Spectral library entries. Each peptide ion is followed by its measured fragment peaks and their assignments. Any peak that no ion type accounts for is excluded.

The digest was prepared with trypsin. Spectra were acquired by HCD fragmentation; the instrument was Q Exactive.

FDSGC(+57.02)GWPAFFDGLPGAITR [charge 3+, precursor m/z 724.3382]
[159.091, 6][imm(W)] [175.119, 5][y1] [226.119, 6][int PGA] [235.108, 3][a2] [242.150, 2][int GAI] [263.103, 6][b2]
[276.167, 2][y2] [286.139, 3][int DGL] [307.685, 24][y6^2] [316.165, 5][int PAF] [320.124, 6][int FDG] [339.203, 3][int LPGA]
[404.141, 2][int C(+57.02)GW] [410.173, 2][int FFD] [433.209, 2][int FDGL] [460.286, 3][y4] [463.235, 2][int PAFF] [467.193, 2][int FFDG]
[517.310, 16][y5] [578.264, 8][int PAFFD] [597.337, 4][y6-NH3] [614.363, 100][y6] [727.448, 2][y7] [784.468, 16][y8]
[792.275, 4][b7-H2O] [810.285, 8][b7] [899.497, 12][y9] [950.382, 3][a9] [978.373, 4][b9] [1046.562, 8][y10]
[1193.635, 4][y11] [1444.574, 2][b13]
Probability: 0.99

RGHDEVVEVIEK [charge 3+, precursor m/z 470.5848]
[102.055, 34][imm(E)] [110.072, 16][imm(H)] [129.103, 56][y1-H2O] [130.087, 35][y1-NH3] [147.113, 49][y1] [176.099, 19][b3^2]
[233.612, 63][b4^2] [258.146, 38][y2-H2O] [276.156, 35][y2] [298.134, 100][b5^2] [323.195, 7][a3] [328.187, 28][int EVV]
[347.667, 35][b6^2] [351.190, 27][b3] [389.240, 26][y3] [397.203, 13][b7^2] [461.723, 26][b8^2] [466.218, 42][b4]
[488.309, 25][y4] [595.260, 69][b5] [617.352, 34][y5] [666.331, 9][a6] [694.326, 42][b6] [699.394, 19][y6-NH3]
[705.374, 41][p^2] [716.422, 38][y6] [793.401, 7][b7] [815.495, 11][y7] [922.438, 20][b8] [1021.504, 7][b9]
Probability: 0.99

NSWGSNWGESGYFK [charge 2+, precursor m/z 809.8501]
[120.081, 11][imm(F)] [129.102, 12][y1-H2O] [130.086, 4][y1-NH3] [136.076, 12][imm(Y)] [147.113, 12][y1] [159.092, 100][imm(W)]
[174.087, 21][a2] [184.071, 7][b2-H2O] [185.056, 9][b2-NH3] [202.082, 40][b2] [244.108, 6][int WG] [246.123, 8][int SW-CO]
[274.120, 8][int SW] [294.180, 25][y2] [370.150, 11][b3-H2O] [388.161, 24][b3] [427.174, 8][b4-H2O] [428.157, 6][b4-NH3]
[514.268, 13][y4] [601.299, 42][y5] [787.362, 63][y7] [973.446, 28][y8] [1087.477, 12][y9] [1174.522, 25][y10]
[1231.533, 52][y11] [1417.634, 10][y12]
Probability: 0.99

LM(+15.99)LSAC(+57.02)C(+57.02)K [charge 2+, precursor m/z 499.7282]
[84.081, 3][imm(K-NH3)] [86.096, 100][imm(L/I)] [129.102, 7][y1-H2O] [130.086, 3][y1-NH3] [133.043, 4][imm(C(cam))] [147.113, 6][y1]
[197.128, 12][b2-CH4SO] [233.132, 5][a2] [261.127, 26][b2] [307.143, 10][y2] [467.171, 7][y3] [467.729, 11][p-CH4SO^2]
[538.209, 9][y4] [625.243, 18][y5] [738.326, 24][y6] [821.361, 3][y7-CH4SO] [885.357, 3][y7]
Probability: 0.99

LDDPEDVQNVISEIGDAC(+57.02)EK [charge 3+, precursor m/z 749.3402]
[201.123, 45][a2] [229.118, 43][b2] [344.144, 21][b3] [436.186, 23][y3] [507.223, 37][y4] [622.248, 21][y5]
[679.271, 100][y6] [784.335, 32][b7] [792.357, 46][y7] [912.394, 26][b8] [921.390, 16][y8] [1008.430, 97][y9]
[1026.437, 43][b9] [1121.517, 63][y10] [1123.509, 16][p^2] [1125.511, 30][b10]
Probability: 0.99